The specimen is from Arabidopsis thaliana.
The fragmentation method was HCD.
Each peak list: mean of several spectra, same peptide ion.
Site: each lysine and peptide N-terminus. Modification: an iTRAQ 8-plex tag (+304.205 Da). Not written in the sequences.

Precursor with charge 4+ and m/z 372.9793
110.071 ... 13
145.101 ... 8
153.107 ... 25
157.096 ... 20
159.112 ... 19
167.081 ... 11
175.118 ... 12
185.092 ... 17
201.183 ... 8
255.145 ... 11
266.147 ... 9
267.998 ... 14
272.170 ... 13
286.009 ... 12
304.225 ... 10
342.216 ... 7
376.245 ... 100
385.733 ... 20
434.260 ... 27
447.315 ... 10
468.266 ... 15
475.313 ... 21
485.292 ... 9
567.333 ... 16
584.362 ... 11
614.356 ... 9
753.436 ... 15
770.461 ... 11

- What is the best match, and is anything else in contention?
  AVFPSVVGRPR
Confidence: almost certain

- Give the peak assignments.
  157.096: VG internal
167.081: PS-H2O internal
175.118: y1
185.092: PS internal
255.145: y2-NH3
272.170: y2
342.216: y6 2+
376.245: b1
385.733: y7 2+
434.260: y8 2+
468.266: y4-NH3
475.313: b2
485.292: y4
567.333: y5-NH3
584.362: y5
753.436: y7-NH3
770.461: y7